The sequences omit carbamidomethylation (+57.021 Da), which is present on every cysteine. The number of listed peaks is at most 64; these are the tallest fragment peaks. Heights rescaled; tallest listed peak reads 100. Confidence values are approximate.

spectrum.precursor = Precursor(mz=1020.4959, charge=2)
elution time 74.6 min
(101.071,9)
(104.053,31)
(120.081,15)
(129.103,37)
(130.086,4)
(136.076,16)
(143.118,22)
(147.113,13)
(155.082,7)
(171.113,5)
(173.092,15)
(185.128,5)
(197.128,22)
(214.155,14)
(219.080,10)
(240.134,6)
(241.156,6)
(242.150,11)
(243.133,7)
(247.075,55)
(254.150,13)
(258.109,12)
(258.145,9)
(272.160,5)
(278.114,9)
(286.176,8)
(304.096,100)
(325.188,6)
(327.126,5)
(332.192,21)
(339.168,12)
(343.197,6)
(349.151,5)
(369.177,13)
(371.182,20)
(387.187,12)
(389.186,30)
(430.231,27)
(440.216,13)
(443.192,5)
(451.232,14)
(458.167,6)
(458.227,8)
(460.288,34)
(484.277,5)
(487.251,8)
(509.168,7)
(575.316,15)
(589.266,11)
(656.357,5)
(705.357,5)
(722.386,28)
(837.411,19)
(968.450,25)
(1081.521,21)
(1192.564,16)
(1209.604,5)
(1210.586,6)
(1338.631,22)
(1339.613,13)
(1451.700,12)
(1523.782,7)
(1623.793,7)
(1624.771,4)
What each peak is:
304.10  b3
247.08  b2
129.10  y1-18
460.29  y4
104.05  imm(M)
722.39  y6
968.45  y8
1338.63  y11
143.12  internal GI-28
332.19  y3
837.41  y7
1192.56  y10-17
120.08  imm(F)
173.09  internal TA
575.32  y5
214.16  internal QI-28
254.15  internal GIT-18
147.11  y1
258.11  internal EQ
387.19  internal DGIT
589.27  b6
242.15  internal QI
219.08  a2
101.07  imm(Q)
286.18  internal ITA
155.08  internal TA-18
1623.79  y14
509.17  internal MDFD
243.13  internal LE
343.20  internal GITA
272.16  internal GIT
484.28  internal LEQI
1209.60  y10
171.11  internal GI
705.36  y6-17
185.13  internal AL
130.09  y1-17
Putative peptide: MDGITALEQIMDFDKNAK (0.99)
Calculated mass: 2038.9704 Da | Mass error: +3.4 ppm | Backbone bonds with an ion: 13 of 17 | Residues the ladder does not order: M1-D2, T5-A6, Q9-I10, N16-A17

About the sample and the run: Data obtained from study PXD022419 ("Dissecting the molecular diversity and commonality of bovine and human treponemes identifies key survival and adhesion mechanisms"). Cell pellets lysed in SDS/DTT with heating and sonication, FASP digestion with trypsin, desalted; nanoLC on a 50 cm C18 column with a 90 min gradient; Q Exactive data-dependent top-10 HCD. Sample details: material: cell pellet. Digestion was done with trypsin. Data were collected on Q Exactive.